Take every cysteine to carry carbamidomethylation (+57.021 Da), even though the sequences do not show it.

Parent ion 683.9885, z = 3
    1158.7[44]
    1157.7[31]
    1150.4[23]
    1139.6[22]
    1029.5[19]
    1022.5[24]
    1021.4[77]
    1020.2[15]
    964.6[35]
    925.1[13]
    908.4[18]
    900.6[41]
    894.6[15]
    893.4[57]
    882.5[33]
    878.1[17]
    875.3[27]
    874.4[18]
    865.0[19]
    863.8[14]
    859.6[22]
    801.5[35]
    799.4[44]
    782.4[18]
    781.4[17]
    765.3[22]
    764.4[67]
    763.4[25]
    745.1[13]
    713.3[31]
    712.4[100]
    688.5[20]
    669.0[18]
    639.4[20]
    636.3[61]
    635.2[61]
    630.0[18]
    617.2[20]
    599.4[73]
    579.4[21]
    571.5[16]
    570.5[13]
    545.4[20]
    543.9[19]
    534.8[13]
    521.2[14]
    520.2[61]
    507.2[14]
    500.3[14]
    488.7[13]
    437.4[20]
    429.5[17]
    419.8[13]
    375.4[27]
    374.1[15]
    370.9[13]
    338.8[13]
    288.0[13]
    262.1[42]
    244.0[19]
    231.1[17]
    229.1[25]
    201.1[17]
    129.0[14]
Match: KLEEVLSTEGAEEN(deam)GNSDK (confidence 0.95)
Modified residues: deamidation on N14; Chemical formula: C83H136N22O38; Error: +2.5 ppm; Matched intensity: 56%; Bonds covered: 12 of 18; Protein's organism: Homo sapiens
Peak annotations:
    1158.7[44] <unknown>
    1157.7[31] <b11>
    1150.4[23] <y11>
    1139.6[22] <b11-H2O>
    1029.5[19] <b9>
    1022.5[24] <y10 M+1>
    1021.4[77] <y10>
    1020.2[15] <unknown>
    964.6[35] <unknown>
    925.1[13] <unknown>
    908.4[18] <unknown>
    900.6[41] <b8>
    894.6[15] <unknown>
    893.4[57] <y8>
    882.5[33] <b8-H2O>
    878.1[17] <unknown>
    875.3[27] <unknown>
    874.4[18] <unknown>
    865.0[19] <unknown>
    863.8[14] <unknown>
    859.6[22] <unknown>
    801.5[35] <unknown>
    799.4[44] <b7>
    782.4[18] <b7-NH3>
    781.4[17] <b7-H2O>
    765.3[22] <y7 M+1>
    764.4[67] <y7>
    763.4[25] <unknown>
    745.1[13] <unknown>
    713.3[31] <b6 M+1>
    712.4[100] <b6>
    688.5[20] <unknown>
    669.0[18] <unknown>
    639.4[20] <unknown>
    636.3[61] <unknown>
    635.2[61] <y6>
    630.0[18] <unknown>
    617.2[20] <y6-H2O or y12-H2O++>
    599.4[73] <b5>
    579.4[21] <b11++>
    571.5[16] <unknown>
    570.5[13] <b11-H2O++>
    545.4[20] <unknown>
    543.9[19] <b10++>
    534.8[13] <b10-H2O++>
    521.2[14] <y5 M+1>
    520.2[61] <y5>
    507.2[14] <unknown>
    500.3[14] <b4>
    488.7[13] <unknown>
    437.4[20] <unknown>
    429.5[17] <unknown>
    419.8[13] <unknown>
    375.4[27] <unknown>
    374.1[15] <unknown>
    370.9[13] <unknown>
    338.8[13] <unknown>
    288.0[13] <unknown>
    262.1[42] <y2>
    244.0[19] <unknown>
    231.1[17] <unknown>
    229.1[25] <unknown>
    201.1[17] <unknown>
    129.0[14] <unknown>

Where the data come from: The sample is from Homo sapiens. The enzyme used for digestion was trypsin. Fragmentation: HCD; instrument: Orbitrap Eclipse. MS2 resolution: low (0.5 m/z tolerance).